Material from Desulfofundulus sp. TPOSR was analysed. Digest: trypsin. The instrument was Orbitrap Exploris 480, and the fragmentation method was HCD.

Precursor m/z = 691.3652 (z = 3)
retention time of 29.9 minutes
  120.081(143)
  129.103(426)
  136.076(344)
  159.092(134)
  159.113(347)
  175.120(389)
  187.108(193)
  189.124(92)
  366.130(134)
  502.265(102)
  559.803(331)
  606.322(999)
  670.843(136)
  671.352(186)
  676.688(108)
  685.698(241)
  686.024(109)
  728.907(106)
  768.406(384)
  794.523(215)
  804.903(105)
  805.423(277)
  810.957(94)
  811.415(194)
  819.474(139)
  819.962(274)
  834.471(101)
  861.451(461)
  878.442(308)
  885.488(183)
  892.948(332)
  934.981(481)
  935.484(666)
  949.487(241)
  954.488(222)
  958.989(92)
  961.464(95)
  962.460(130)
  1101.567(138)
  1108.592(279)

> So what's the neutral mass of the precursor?
The calculation (m/z − 1.00728) × 3 returns 2071.074 Da.

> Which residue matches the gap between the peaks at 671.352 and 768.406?
With a residue mass of 97.053, proline (P) matches the gap of 97.054.

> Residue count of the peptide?
A total of 16 residues.

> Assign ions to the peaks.
120.081 → imm(F)
136.076 → imm(Y)
159.092 → imm(W)
159.113 → a_2
175.120 → y_1
187.108 → b_2
559.803 → b_9 2+
606.322 → y_9 2+
670.843 → y_10 2+
671.352 → y_5
768.406 → y_6
804.903 → y_12-NH3 2+
811.415 → b_13 2+
861.451 → b_7
878.442 → y_13-NH3 2+
892.948 → b_14 2+
934.981 → y_14-NH3 2+
935.484 → y_14-NH3 2+ 13C
949.487 → b_15 2+
954.488 → y_7
1101.567 → b_9-NH3

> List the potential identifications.
SVLFREETRWPGYYIR
Estimated confidence: 0.99
Other possibilities: -

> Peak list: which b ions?
b2, b7, b9, b13, b14 and b15.